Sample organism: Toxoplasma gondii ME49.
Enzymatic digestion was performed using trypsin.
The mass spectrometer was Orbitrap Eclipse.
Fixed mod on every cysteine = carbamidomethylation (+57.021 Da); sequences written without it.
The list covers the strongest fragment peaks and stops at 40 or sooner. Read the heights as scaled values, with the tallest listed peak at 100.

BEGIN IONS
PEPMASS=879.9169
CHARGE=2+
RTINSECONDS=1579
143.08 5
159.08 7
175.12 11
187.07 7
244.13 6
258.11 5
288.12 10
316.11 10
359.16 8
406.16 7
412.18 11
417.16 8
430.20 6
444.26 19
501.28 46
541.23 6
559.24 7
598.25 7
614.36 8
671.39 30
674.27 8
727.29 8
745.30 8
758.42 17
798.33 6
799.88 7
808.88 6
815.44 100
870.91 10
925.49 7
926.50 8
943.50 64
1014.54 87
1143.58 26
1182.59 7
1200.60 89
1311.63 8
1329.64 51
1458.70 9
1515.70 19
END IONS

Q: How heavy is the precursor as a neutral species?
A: Take the m/z, subtract 1.00728, multiply what remains by 2, and you get 1757.819 Da.

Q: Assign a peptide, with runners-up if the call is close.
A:
* AATGEEGEAQGSGLGPATR | 0.99

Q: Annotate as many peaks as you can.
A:
175.12,y1
444.26,y4
501.28,y5
614.36,y6
671.39,y7
758.42,y8
815.44,y9
943.50,y10
1014.54,y11
1143.58,y12
1200.60,y13
1329.64,y14
1458.70,y15
1515.70,y16
808.88,y17^2+
143.08,b2
244.13,b3
430.20,b5
559.24,b6
745.30,b8
925.49,y10-H2O
1182.59,y13-H2O
1311.63,y14-H2O
799.88,y17-H2O^2+
412.18,b5-H2O
541.23,b6-H2O
598.25,b7-H2O
727.29,b8-H2O
798.33,b9-H2O
870.91,p-H2O^2+
159.08,int(TG)
187.07,int(GE)
258.11,int(GEA)
288.12,int(TGE)
316.11,int(GEE)
359.16,int(ATGE)
417.16,int(TGEE)
926.50,y10-H2O isotope

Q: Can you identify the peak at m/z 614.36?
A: The m/z 614.36 peak is y6, meaning the last 6 residues (LGPATR), charge 1+.

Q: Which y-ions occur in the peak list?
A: y1, y4, y5, y6, y7, y8, y9, y10, y11, y12, y13, y14, y15, y16 and y17.

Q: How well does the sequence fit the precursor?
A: Theoretical m/z = 879.9163, thus error = +0.7 ppm.

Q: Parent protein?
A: Ribosomal protein RPS14 (RPS14, A0A125YXW1), residues 9 to 27.